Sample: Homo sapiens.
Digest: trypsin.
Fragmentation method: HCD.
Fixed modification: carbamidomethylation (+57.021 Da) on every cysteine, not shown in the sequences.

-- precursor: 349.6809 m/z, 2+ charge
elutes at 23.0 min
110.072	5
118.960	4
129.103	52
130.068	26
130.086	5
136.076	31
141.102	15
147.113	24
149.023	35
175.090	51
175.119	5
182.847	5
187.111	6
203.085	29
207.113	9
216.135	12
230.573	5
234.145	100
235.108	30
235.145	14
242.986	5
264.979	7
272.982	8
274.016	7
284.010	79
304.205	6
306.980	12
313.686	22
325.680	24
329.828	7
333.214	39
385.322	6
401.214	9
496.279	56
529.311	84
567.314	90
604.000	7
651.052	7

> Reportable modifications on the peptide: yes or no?
No reportable modification.

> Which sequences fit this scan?
* MAYVSK, secure, 99%

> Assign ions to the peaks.
129.103 y1-H2O, 130.086 y1-NH3, 136.076 imm(Y), 147.113 y1, 175.090 a2, 203.085 b2, 207.113 int. AY-CO, 216.135 y2-H2O, 234.145 y2, 235.108 int. AY, 333.214 y3, 496.279 y4, 567.314 y5

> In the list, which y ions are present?
y1, y2, y3, y4 and y5.

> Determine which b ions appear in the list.
b2.

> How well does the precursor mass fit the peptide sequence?
Calculated m/z: 349.6807; error: +0.5 ppm.